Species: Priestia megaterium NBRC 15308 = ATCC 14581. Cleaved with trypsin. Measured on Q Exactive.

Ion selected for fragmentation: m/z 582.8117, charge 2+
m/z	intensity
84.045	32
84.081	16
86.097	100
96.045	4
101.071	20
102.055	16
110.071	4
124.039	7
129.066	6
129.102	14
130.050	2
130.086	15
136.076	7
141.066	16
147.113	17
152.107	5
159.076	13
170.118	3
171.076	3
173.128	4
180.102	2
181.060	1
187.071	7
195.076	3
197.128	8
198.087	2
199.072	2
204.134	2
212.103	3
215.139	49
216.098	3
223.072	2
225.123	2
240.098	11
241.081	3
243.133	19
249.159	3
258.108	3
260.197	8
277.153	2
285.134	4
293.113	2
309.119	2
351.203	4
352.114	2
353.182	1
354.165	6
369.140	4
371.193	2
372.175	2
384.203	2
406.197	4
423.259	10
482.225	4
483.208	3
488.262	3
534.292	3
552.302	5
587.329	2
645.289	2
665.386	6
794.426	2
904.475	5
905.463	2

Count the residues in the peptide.
9 residues long.

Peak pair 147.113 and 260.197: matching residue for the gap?
Subtraction gives 113.084, which matches the residue mass of leucine or isoleucine (L/I) (113.084).

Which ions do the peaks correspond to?
147.113 y1 +K
260.197 y2 +L
423.259 y3 +Y
552.302 y4 +E
665.386 y5 +L
794.426 y6 +E
243.133 b2 +LE
371.193 b3 +Q
129.102 y1-H2O
130.086 y1-NH3
534.292 y4-H2O
904.475 y7-H2O
905.463 y7-NH3
225.123 b2-H2O
353.182 b3-H2O
354.165 b3-NH3
482.225 b4-H2O
483.208 b4-NH3
215.139 a2
240.098 internal-EQ-H2O
249.159 internal-YL-CO
258.108 internal-EQ
277.153 internal-YL
293.113 internal-EY
372.175 internal-ELE
406.197 internal-LEY
84.045 imm(E-H2O)
84.081 imm(K-NH3)
86.097 imm(L/I)
101.071 imm(Q)
102.055 imm(E)
136.076 imm(Y)

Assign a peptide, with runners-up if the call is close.
LEQELEYLK 99%